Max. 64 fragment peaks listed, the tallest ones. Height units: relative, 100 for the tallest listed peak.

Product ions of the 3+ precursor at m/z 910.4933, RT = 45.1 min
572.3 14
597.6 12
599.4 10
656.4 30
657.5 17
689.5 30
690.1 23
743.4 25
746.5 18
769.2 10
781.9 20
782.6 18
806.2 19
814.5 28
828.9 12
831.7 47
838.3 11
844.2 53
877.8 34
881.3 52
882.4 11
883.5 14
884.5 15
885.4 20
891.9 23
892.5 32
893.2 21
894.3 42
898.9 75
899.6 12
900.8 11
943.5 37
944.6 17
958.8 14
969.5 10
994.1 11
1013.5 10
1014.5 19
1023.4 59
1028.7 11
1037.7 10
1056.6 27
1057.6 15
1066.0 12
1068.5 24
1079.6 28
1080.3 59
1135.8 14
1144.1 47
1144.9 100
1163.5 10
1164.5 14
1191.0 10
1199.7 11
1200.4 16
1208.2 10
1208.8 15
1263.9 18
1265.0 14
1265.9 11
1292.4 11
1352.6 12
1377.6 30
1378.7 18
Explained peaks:
- 572.3: b5
- 599.4: y6
- 656.4: y7
- 657.5: y7 isotope
- 689.5: y14^2
- 743.4: y8
- 746.5: y15^2
- 769.2: b15^2
- 781.9: y16^2
- 814.5: y9
- 831.7: y17^2
- 844.2: y25^3
- 877.8: y26^3
- 881.3: y18^2
- 894.3: b17^2
- 943.5: y10
- 944.6: y10 isotope
- 958.8: b18^2
- 969.5: b9
- 994.1: b19^2
- 1023.4: y21^2
- 1028.7: b20-H2O^2
- 1037.7: b20^2
- 1056.6: y11
- 1057.6: y11 isotope
- 1079.6: y22^2
- 1144.1: y23^2
- 1164.5: b23^2
- 1208.2: y24^2
- 1263.9: b25^2
- 1292.4: b26^2
- 1377.6: y14
- 1378.7: y14 isotope
Likeliest peptide: VTNKEINVAVVANPSHLEASGPVAQGK (99%)
Elemental formula: C118H197N35O39; Error: +2.7 ppm; Explained intensity: 55%; Bonds covered: 21 of 26; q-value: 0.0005

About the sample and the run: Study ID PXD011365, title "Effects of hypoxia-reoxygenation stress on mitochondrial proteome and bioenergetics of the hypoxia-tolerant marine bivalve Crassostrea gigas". The biological source of the sample is Magallana gigas. Sample details: material: gill mitochondria. Proteins were digested with trypsin. Fragmentation type: CID. Fragment tolerance: 0.5 m/z.